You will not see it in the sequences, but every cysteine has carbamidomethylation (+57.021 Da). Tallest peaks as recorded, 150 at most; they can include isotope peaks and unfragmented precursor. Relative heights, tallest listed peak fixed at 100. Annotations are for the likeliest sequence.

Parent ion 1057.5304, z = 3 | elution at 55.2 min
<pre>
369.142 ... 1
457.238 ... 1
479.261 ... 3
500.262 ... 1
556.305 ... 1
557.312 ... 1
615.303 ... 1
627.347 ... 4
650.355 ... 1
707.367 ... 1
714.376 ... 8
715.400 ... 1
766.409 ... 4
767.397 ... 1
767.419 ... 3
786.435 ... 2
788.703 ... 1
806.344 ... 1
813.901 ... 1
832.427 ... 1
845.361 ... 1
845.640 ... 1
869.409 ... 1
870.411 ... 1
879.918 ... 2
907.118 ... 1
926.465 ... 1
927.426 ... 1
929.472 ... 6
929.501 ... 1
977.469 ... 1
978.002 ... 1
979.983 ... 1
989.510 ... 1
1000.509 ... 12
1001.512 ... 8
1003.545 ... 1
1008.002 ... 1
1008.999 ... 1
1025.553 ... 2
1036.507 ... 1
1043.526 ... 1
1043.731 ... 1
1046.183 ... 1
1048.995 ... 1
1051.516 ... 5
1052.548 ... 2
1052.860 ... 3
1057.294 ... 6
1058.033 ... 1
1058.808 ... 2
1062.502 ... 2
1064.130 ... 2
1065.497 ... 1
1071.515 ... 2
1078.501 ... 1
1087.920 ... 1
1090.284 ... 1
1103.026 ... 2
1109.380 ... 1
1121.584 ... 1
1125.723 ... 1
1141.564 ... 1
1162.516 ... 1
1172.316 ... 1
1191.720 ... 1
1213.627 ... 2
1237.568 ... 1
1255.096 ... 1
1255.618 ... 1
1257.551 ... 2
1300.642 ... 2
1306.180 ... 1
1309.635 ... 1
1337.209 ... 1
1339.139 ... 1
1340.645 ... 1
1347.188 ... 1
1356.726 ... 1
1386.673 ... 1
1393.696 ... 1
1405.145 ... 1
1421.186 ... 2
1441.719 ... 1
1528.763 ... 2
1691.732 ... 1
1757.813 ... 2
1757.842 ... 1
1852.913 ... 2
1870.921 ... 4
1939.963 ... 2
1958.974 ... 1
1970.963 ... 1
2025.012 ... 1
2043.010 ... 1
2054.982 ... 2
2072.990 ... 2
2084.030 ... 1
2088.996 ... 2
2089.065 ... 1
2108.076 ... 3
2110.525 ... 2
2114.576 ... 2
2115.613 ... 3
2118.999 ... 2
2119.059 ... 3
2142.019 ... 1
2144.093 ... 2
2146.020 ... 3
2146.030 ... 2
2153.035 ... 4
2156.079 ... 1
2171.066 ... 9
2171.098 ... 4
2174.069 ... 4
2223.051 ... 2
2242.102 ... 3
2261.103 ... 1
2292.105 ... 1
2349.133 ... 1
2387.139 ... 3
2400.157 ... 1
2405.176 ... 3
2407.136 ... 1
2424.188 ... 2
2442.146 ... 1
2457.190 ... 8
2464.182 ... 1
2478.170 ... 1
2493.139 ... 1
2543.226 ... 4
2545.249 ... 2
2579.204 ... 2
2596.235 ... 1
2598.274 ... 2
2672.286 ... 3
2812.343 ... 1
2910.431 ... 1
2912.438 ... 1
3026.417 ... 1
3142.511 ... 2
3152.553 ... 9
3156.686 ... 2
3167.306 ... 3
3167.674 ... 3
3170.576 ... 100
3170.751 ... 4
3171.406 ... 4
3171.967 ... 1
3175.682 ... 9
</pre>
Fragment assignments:
- y4, 479.261
- y7 +SSI, 766.409
- y8 +Y, 929.472
- y9 +A, 1000.509
- y12 +SNV, 1300.642
- y13(2+) +L, 707.367
- y19(2+), 1008.002
- y20 +M, 2146.020
- y23 +PTI, 2457.190
- b4, 457.238
- b5 +V, 556.305
- b6 +A, 627.347
- b7 +S, 714.376
- b10 +PTI, 1025.553
- b12 +MG, 1213.627
- b14 +LD, 1441.719
- b15 +S, 1528.763
- b17 +NN(deam), 1757.842
- b18 +L, 1870.921
- b20(2+) +SN, 1036.507
- b21 +V, 2171.066
- b22 +A, 2242.102
- b23 +Y, 2405.176
- b25 +SS, 2579.204
- b28 +IFA, 2910.431
- y25-NH3, 2598.274
- y27-NH3, 2812.343
- b18-H2O, 1852.913
- b19-H2O, 1939.963
- b20-NH3, 2054.982
- b21-H2O, 2153.035
- b23-H2O, 2387.139
- precursor-H2O(3+), 1051.516
- precursor, 3170.576
- y7 M+1, 767.419
- y9 M+1, 1001.512
Peptide: VNKDVASPTIMGLDSNN(deam)LSNVAYSSIFANK (confidence 0.70); or VNKDVASPTIMGLDSN(deam)NLSNVAYSSIFANK (confidence 0.30)
Localization is not certain.
Neutral mass: 3169.569 Da

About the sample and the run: organism=Chryseobacterium nematophagum. Protease used: trypsin. Instrument for these spectra: timsTOF HT.